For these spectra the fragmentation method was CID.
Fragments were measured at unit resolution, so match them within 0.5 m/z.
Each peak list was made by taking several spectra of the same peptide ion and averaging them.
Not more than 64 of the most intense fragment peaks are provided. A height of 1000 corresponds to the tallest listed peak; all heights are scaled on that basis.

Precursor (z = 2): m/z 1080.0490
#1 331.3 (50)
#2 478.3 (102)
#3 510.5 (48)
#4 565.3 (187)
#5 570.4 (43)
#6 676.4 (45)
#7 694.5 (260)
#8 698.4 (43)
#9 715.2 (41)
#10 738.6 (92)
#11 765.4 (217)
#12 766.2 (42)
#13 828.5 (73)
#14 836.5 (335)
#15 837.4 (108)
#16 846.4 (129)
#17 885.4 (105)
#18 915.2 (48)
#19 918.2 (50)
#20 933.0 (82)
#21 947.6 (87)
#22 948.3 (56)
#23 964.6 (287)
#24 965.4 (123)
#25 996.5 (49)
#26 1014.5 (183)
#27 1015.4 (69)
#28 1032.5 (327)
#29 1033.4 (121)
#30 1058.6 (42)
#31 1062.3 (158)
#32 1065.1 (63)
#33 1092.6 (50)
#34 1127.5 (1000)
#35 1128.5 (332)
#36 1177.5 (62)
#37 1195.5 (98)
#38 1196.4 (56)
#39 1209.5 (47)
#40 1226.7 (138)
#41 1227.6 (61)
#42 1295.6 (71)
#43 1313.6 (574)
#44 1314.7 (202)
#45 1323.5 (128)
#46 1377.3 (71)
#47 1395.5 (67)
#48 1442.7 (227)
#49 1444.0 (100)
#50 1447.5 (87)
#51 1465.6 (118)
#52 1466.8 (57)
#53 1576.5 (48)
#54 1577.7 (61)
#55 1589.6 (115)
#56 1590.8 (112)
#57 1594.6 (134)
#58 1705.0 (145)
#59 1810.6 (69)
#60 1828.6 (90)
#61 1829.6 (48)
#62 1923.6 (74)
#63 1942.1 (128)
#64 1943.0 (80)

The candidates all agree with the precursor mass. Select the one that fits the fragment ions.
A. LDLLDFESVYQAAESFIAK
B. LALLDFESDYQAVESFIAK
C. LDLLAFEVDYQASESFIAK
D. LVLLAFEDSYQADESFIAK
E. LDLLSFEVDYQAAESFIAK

Which one? A, LDLLDFESVYQAAESFIAK. Matching b and y ions: 23 for A, 9 for B, 9 for C, 9 for D and 16 for E.

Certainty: 99%
Peak annotations: 331.3 -> y3 | 478.3 -> y4 | 565.3 -> y5 | 694.5 -> y6 | 765.4 -> y7 | 836.5 -> y8 | 964.6 -> y9 | 1127.5 -> y10 | 1226.7 -> y11 | 1313.6 -> y12 | 1442.7 -> y13 | 1589.6 -> y14 | 1705.0 -> y15 | 570.4 -> b5 | 846.4 -> b7 | 1032.5 -> b9 | 1195.5 -> b10 | 1323.5 -> b11 | 1465.6 -> b13 | 1594.6 -> b14 | 1828.6 -> b16 | 1942.1 -> b17 | 676.4 -> y6-H2O | 947.6 -> y9-NH3 | 1209.5 -> y11-NH3 | 828.5 -> b7-H2O | 1014.5 -> b9-H2O | 1177.5 -> b10-H2O | 1447.5 -> b13-H2O | 1577.7 -> b14-NH3 | 837.4 -> y8 iso1 | 965.4 -> y9 iso1 | 1015.4 -> b9-H2O iso1 | 1033.4 -> b9 iso1 | 1128.5 -> y10 iso1 | 1196.4 -> b10 iso1 | 1227.6 -> y11 iso1 | 1314.7 -> y12 iso1 | 1829.6 -> b16 iso1 | 1943.0 -> b17 iso1